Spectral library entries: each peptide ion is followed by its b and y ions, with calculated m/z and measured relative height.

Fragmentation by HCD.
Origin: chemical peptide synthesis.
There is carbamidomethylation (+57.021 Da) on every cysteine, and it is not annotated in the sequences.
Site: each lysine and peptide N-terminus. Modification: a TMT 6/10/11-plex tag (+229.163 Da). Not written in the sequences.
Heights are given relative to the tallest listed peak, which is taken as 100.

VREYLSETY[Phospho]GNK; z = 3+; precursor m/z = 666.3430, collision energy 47
243.174 38 b2++
307.695 48 b3++
329.239 37 b1
376.276 83 y1
389.226 30 b4++
445.768 11 b5++
485.340 19 b2
489.285 14 b6++
490.319 34 y2
547.340 100 y3
553.806 30 b7++
604.330 9 b8++
614.382 15 b3
777.446 14 b4
790.370 16 y4
890.530 9 b5
891.417 9 y5
977.562 8 b6
1106.604 6 b7

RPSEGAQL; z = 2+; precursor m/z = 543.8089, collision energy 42
132.102 45 y1
260.160 12 y2
350.203 35 b4++
378.714 77 b5++
386.271 53 b1
414.232 76 b6++
478.262 100 b7++
699.399 20 b4
701.346 9 y7
756.420 42 b5
827.457 67 b6
955.516 12 b7

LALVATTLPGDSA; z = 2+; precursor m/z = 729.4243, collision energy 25
177.087 1 y2
446.188 100 y5
527.375 2 b3
559.272 5 y6
626.444 4 b4
697.481 5 b5
798.529 6 b6
899.576 13 b7
1012.660 23 b8
1281.762 1 b11

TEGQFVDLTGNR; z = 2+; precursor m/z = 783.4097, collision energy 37
175.119 30 y1
289.162 5 y2
331.218 18 b1
346.183 8 y3
447.231 8 y4
460.260 25 b2
517.282 10 b3
525.272 2 y9++
560.315 100 y5
645.341 40 b4
675.342 11 y6
792.409 33 b5
891.477 14 b6
921.479 10 y8
1006.504 74 b7
1049.537 4 y9
1106.559 26 y10
1119.588 8 b8
1220.636 4 b9
1235.601 15 y11
1277.657 2 b10

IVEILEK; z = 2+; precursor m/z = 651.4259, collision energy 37
343.254 99 b1
376.276 67 y1
442.323 48 b2
505.318 50 y2
571.365 100 b3
618.402 65 y3
684.449 61 b4
731.486 47 y4
797.533 41 b5
860.529 52 y5
926.576 34 b6
959.597 92 y6

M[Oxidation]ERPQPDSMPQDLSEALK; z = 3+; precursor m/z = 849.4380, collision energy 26
376.276 40 y1
489.360 30 y2
550.274 70 b7++
560.397 40 y3
615.351 50 y9++
659.310 30 b9++
689.440 20 y4
771.866 10 b11++
776.472 50 y5
829.379 100 b12++
885.921 40 b13++
889.556 60 y6
929.437 20 b14++
993.959 20 b15++
1004.583 20 y7
1029.477 20 b16++
1086.019 20 b17++
1229.694 30 y9
1317.613 10 b9
1447.766 30 y11

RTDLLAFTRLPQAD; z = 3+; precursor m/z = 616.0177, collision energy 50
134.045 6 y1
193.639 6 b1++
205.082 2 y2
244.163 3 b2++
301.677 100 b3++
358.219 7 b4++
386.271 2 b1
414.761 9 b5++
430.193 6 y4
450.279 14 b6++
487.319 2 b2
523.813 5 b7++
543.277 1 y5
574.337 2 b8++
602.346 14 b3
652.388 1 b9++
715.430 5 b4
800.426 1 y7
828.514 3 b5
899.551 5 b6
947.495 1 y8
1018.532 3 y9